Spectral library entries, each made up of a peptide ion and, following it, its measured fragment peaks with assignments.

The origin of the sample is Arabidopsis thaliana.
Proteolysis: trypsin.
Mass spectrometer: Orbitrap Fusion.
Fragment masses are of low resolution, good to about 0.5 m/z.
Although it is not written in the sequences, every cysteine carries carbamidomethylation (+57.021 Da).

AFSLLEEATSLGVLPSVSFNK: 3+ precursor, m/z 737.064
m/z 129.02 (I=6);
m/z 185.10 (I=8);
m/z 191.07 (I=10) (a2);
m/z 219.18 (I=6) (b2);
m/z 243.12 (I=5) (y2-H2O);
m/z 261.08 (I=6) (y2);
m/z 284.11 (I=5);
m/z 288.23 (I=7);
m/z 312.11 (I=4);
m/z 330.07 (I=12);
m/z 353.19 (I=4);
m/z 389.84 (I=30) (y7++);
m/z 391.03 (I=4);
m/z 401.23 (I=5) (b4-H2O);
m/z 402.36 (I=4);
m/z 403.24 (I=6);
m/z 408.24 (I=7) (y3);
m/z 410.09 (I=4);
m/z 411.27 (I=4);
m/z 416.28 (I=7);
m/z 437.31 (I=5);
m/z 438.20 (I=8);
m/z 439.19 (I=10);
m/z 443.23 (I=4);
m/z 446.46 (I=4);
m/z 495.30 (I=16) (y4);
m/z 496.29 (I=4) (y4 isotope);
m/z 504.16 (I=5);
m/z 507.12 (I=4);
m/z 516.37 (I=5);
m/z 518.30 (I=4);
m/z 526.31 (I=4);
m/z 559.26 (I=5);
m/z 573.32 (I=5);
m/z 577.36 (I=5) (y5-NH3);
m/z 594.37 (I=12) (y5);
m/z 614.37 (I=4);
m/z 616.41 (I=4);
m/z 625.43 (I=4);
m/z 632.39 (I=4);
m/z 633.39 (I=7);
m/z 643.41 (I=8) (b6-H2O);
m/z 646.61 (I=5);
m/z 657.74 (I=4);
m/z 661.42 (I=6) (b6);
m/z 663.41 (I=4) (y6-H2O);
m/z 670.48 (I=5);
m/z 681.51 (I=8) (y6);
m/z 682.41 (I=5);
m/z 688.32 (I=4);
m/z 702.46 (I=4);
m/z 719.30 (I=4);
m/z 726.42 (I=6);
m/z 731.80 (I=9);
m/z 745.48 (I=5);
m/z 760.46 (I=8) (y7-H2O);
m/z 761.41 (I=9) (y7-NH3);
m/z 762.45 (I=5);
m/z 777.46 (I=5);
m/z 778.42 (I=100) (y7);
m/z 779.42 (I=44) (y7 isotope);
m/z 780.48 (I=9);
m/z 790.43 (I=6) (b7);
m/z 791.39 (I=4);
m/z 795.47 (I=4);
m/z 816.58 (I=4);
m/z 818.48 (I=4);
m/z 825.28 (I=5);
m/z 831.49 (I=4);
m/z 833.52 (I=6);
m/z 843.44 (I=4) (b8-H2O);
m/z 851.47 (I=4);
m/z 858.49 (I=4);
m/z 861.45 (I=7) (b8);
m/z 862.41 (I=4) (b8 isotope);
m/z 867.63 (I=4);
m/z 876.71 (I=13);
m/z 878.47 (I=9);
m/z 891.47 (I=17) (y8);
m/z 892.54 (I=12) (y8 isotope);
m/z 896.64 (I=5);
m/z 933.03 (I=9);
m/z 951.64 (I=5);
m/z 952.53 (I=5);
m/z 990.48 (I=5);
m/z 991.61 (I=9);
m/z 992.79 (I=5);
m/z 998.52 (I=7);
m/z 1007.55 (I=4);
m/z 1008.76 (I=7);
m/z 1013.56 (I=8);
m/z 1031.56 (I=8) (b10-H2O);
m/z 1047.53 (I=20) (y10);
m/z 1048.40 (I=13) (y10 isotope);
m/z 1144.65 (I=4) (b11-H2O);
m/z 1160.80 (I=7);
m/z 1201.56 (I=8);
m/z 1202.69 (I=4);
m/z 1220.65 (I=5);
m/z 1247.76 (I=5) (y12)
Reliability: 99%